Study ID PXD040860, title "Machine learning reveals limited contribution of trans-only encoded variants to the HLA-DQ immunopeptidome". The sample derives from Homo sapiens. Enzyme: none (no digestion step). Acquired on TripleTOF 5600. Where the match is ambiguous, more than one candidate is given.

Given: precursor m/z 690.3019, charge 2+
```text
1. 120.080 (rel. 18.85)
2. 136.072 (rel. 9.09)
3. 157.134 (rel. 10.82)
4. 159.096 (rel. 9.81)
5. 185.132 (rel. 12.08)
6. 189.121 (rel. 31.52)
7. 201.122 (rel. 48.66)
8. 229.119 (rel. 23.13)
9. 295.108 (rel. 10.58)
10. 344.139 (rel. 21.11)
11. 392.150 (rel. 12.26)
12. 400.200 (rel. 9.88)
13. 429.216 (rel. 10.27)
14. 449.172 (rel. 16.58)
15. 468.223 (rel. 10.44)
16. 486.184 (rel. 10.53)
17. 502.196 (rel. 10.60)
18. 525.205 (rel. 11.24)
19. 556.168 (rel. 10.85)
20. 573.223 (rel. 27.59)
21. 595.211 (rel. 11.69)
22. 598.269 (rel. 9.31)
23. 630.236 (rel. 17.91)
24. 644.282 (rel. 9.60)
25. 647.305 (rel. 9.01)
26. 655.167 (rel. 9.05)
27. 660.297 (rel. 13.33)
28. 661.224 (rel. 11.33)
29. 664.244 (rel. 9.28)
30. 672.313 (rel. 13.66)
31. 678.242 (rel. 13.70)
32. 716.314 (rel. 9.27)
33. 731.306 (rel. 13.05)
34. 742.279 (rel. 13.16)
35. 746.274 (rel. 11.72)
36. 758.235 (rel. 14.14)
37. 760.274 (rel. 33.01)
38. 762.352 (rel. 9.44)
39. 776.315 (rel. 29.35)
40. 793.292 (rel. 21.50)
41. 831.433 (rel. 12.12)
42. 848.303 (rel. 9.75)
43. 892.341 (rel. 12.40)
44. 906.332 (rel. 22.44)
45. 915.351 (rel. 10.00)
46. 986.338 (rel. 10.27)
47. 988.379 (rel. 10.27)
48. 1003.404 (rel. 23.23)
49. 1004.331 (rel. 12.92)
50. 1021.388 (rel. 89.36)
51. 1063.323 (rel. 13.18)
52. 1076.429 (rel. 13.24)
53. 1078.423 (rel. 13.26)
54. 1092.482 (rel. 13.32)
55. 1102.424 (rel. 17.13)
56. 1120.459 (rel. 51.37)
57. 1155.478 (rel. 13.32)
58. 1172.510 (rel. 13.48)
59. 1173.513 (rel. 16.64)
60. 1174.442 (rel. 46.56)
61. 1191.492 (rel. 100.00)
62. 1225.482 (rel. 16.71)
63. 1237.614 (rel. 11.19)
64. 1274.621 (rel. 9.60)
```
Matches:
* DIDNDGFEDVAIG | very high, 99%
Bond coverage: 8 of 12; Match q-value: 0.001; Protein match: Integrin alpha-4 (ITGA4, P13612); Residues: 377-389; Protein's organism: Homo sapiens; Observed mass: 1378.589 Da; Residues whose order the peaks leave open: D1-I2, N4-D5, F7-E8, I12-G13
Peak assignments:
120.08  F immonium
189.12  y_2
201.12  a_2
229.12  b_2
344.14  b_3
573.22  b_5
630.24  b_6
760.27  b_7-NH3
906.33  b_8
1004.33  b_9-NH3
1021.39  b_9
1102.42  b_10-H2O
1120.46  b_10
1174.44  b_11-NH3
1191.49  b_11